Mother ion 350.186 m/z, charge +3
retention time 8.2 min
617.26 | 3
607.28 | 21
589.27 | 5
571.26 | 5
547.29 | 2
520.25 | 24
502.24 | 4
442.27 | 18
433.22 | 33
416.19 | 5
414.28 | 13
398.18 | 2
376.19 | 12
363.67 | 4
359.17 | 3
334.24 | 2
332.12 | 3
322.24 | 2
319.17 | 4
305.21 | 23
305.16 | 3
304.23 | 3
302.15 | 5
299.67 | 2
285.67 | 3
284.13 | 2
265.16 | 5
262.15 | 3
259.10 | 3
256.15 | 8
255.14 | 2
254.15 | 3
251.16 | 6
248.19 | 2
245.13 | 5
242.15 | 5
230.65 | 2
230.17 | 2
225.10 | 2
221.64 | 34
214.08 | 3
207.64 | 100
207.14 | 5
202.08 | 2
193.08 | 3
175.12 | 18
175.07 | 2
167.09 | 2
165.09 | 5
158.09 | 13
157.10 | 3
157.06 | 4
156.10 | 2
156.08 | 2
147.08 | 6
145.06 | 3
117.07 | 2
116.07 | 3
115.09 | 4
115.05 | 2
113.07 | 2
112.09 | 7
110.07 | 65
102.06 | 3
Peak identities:
175.12 y1 +R
262.15 y2 +S
319.17 y3 +G
376.19 y4 +G
433.22 y5 +G
520.25 y6 +S
607.28 y7 +S
442.27 b1 +(tmtpro)-H
221.64 b1(2+)
265.16 b2(2+) +S
158.09 y1-17
245.13 y2-17
302.15 y3-17
359.17 y4-17
416.19 y5-17
502.24 y6-18
589.27 y7-18
256.15 b2-18(2+)
299.67 b3-18(2+)
414.28 a1
115.05 internal-GG
117.07 internal-SG-28
145.06 internal-SG
147.08 internal-SS-28
157.06 internal-SS-18
175.07 internal-SS
202.08 internal-SGG
259.10 internal-SGGG
110.07 imm. H
112.09 imm. R-17
305.21 whole tag
Assignment: (tmtpro)-HSSGGGSR (prob. 0.99)
Molecular formula: C35[13C]7H70N14[15N]2O15 | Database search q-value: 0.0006

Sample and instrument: The sample analysed here came from Arabidopsis thaliana. Proteins were subjected to digestion with trypsin. Fragment spectra were generated by HCD and measured on Q Exactive HF.